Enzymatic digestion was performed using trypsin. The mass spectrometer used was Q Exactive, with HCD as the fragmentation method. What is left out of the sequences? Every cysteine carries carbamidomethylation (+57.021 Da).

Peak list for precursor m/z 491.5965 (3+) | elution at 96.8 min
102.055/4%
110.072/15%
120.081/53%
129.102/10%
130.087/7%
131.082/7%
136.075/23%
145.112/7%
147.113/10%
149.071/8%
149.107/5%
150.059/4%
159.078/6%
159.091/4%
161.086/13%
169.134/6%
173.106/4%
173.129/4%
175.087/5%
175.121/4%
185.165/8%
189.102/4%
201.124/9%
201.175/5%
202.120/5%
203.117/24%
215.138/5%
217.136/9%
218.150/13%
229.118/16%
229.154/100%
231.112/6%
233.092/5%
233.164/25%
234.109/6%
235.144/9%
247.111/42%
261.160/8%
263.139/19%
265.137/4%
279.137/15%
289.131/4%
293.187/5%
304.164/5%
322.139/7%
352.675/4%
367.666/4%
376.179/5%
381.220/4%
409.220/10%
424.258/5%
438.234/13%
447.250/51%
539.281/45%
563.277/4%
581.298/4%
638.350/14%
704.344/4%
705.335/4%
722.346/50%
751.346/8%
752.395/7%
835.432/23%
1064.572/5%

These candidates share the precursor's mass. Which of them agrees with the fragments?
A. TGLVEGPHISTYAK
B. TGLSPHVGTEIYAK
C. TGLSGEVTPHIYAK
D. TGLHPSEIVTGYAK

Chosen: D (TGLHPSEIVTGYAK).

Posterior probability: 99%
Annotation: 102.055 imm. E, 110.072 imm. H, 129.102 y1-H2O, 130.087 y1-NH3, 131.082 a2, 136.075 imm. Y, 147.113 y1, 159.078 b2, 201.124 y2-NH3, 218.150 y2, 322.139 int(TGY), 352.675 b7-H2O(2+), 381.220 y3, 409.220 b4, 438.234 y4, 539.281 y5, 638.350 y6, 704.344 b7-H2O, 722.346 b7, 835.432 b8, 1064.572 y10